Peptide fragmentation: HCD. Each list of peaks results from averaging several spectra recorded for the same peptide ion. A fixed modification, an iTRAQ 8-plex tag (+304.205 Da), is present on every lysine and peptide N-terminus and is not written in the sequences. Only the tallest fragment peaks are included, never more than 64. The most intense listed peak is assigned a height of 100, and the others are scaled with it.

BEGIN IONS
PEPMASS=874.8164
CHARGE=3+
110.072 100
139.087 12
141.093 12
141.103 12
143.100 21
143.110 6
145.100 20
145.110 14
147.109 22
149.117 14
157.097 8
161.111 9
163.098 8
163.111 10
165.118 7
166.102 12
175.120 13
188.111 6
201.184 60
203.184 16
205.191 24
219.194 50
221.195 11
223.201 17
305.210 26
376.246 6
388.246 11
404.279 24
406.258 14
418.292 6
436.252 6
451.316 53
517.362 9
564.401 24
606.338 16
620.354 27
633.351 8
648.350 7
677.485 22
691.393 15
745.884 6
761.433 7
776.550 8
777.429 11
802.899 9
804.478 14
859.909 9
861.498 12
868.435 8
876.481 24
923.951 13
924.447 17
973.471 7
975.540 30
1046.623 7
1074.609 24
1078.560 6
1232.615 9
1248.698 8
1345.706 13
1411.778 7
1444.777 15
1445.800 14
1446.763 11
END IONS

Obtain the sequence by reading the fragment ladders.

The precursor sits at m/z 874.8164 with charge 3+, so the neutral mass is 2621.427 Da.

y ladder, starting at 19.018 for water plus a proton, read from the C-terminus:
y1 451.316: +432.298 = K(+304.21)
y2 564.401: +113.085 = L/I
y3 677.485: +113.084 = L/I
y4 776.550: +99.065 = V
y? 1248.698: +472.148 = a stretch that the mass alone does not identify
y? 1411.778: +163.080 = Y
Taking the last y ion from MH+ leaves 1210.66 = a stretch that the mass alone does not identify

In the b series, reading runs from the N-terminus and begins at a proton (1.007):
b1 406.258: +405.251 = T with the terminal +304.21
b3 620.354: +214.096 = possibly D + V
b4 691.393: +71.039 = A
b5 804.478: +113.085 = L/I
b6 861.498: +57.020 = G
b7 975.540: +114.042 = N
b8 1074.609: +99.069 = V

b 1074.609 plus y 1411.778 differs from the neutral mass plus two protons by 137.05 = H

Result: T[214.096 Da]ALGNVHY[472.148 Da]VLLK, incomplete where a mass is shown. L stands for leucine or isoleucine, which have the same mass.

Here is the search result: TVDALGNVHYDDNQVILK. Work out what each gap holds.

VD weighs 214.095, for the gap of 214.096.
DDNQ weighs 472.155, for the gap of 472.148.
The whole peptide comes to 2621.427 Da, against 2621.427 measured.

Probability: 99%
Explained peaks:
  451.316 y1
  564.401 y2
  677.485 y3
  776.550 y4
  1248.698 y8
  1411.778 y9
  406.258 b1
  620.354 b3
  691.393 b4
  804.478 b5
  861.498 b6
  975.540 b7
  1074.609 b8
  606.338 b9^2
  802.899 b12^2
  859.909 b13^2
  923.951 b14^2
  973.471 b15^2
  1046.623 a8
  110.072 immonium H
  305.210 cleaved tag
  924.447 b14^2 M+1